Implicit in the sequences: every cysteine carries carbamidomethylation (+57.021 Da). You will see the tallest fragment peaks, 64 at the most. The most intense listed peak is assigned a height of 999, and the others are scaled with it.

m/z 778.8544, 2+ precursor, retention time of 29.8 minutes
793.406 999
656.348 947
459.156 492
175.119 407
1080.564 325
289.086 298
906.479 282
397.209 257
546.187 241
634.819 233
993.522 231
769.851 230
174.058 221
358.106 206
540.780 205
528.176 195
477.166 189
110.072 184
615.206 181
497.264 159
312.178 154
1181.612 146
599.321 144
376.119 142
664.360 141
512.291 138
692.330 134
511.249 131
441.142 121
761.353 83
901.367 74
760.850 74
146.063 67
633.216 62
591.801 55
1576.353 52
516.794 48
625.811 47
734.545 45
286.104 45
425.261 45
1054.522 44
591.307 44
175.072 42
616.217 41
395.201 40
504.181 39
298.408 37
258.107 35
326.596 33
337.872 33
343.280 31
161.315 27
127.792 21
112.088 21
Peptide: (+42.01)-MDSTSSLHGSSLHR, very likely
Modifications: acetylation on the N-terminus
Elemental formula: C62H101N21O24S
Calculated monoisotopic mass: 1555.7049 Da
Intensity explained: 83%
Protein match: Protein FAM131B (FAM131B, Q86XD5)
Taxon: Homo sapiens
Observed mass: 1555.694 Da
Order not fixed by the main ion series: none
Peaks accounted for: 793.406: y7, 656.348: y6, 459.156: b4-H2O, 175.119: y1, 1080.564: y10, 289.086: b2, 906.479: y8, 397.209: y7(2+), 546.187: b5-H2O, 634.819: y12(2+), 993.522: y9, 769.851: parent-H2O(2+), 174.058: b1, 358.106: b3-H2O, 540.780: y10(2+), 477.166: b4, 110.072: Imm-H, 497.264: y9(2+), 312.178: y2, 1181.612: y11, 599.321: y5, 376.119: b3, 512.291: y4, 692.330: y13(2+), 901.367: b8, 146.063: a1, 633.216: b6-H2O, 625.811: y12-H2O(2+), 425.261: y3, 591.307: y11(2+), 175.072: internal-SS, 395.201: internal-SLHG, 112.088: Imm-R-NH3

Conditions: The sample analysed here came from Homo sapiens. Enzymatic digestion was performed using trypsin. Acquired with HCD fragmentation.